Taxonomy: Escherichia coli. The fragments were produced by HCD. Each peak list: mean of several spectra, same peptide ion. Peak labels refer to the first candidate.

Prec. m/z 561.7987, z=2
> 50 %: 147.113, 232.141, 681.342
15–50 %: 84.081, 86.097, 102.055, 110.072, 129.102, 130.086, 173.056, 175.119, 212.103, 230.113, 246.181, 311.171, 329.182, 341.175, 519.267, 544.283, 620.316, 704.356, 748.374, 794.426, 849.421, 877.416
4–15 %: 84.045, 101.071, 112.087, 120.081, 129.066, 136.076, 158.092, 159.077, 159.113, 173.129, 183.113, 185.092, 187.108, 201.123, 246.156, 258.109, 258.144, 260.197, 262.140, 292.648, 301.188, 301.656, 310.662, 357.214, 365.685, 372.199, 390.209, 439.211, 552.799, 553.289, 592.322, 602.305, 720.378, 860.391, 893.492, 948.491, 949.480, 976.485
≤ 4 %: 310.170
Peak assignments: 84.045 = imm(E-H2O) | 84.081 = imm(K-NH3) | 101.071 = imm(Q) | 102.055 = imm(E) | 112.087 = imm(R-NH3) | 120.081 = imm(F) | 129.102 = y(1)-H2O+ | 130.086 = y(1)-NH3+ | 147.113 = y(1)+ | 246.181 = y(2)+ | 301.656 = b(6)-H2O++ | 310.662 = b(6)++ | 357.214 = y(3)-H2O+ | 365.685 = b(7)-H2O++ | 372.199 = b(4)+ | 439.211 = b(8)++ | 519.267 = b(5)+ | 553.289 = prec-NH3++ | 592.322 = a(6)+ | 602.305 = b(6)-H2O+ | 620.316 = b(6)+ | 720.378 = a(7)+ | 748.374 = b(7)+ | 849.421 = a(8)+ | 860.391 = b(8)-NH3+ | 877.416 = b(8)+ | 948.491 = a(9)+ | 949.480 = a(9)+ isotope | 976.485 = b(9)+
Interpretation: RGSAFTQEVK - 99%
Mods: none
Molecular formula: C48H79N15O16
Share of listed intensity explained: 46%
Cleavages seen: 6 of 9
Protein match: Gamma-glutamylputrescine synthetase PuuA (puuA, P78061)
Location: 19-28
Taxon: Escherichia coli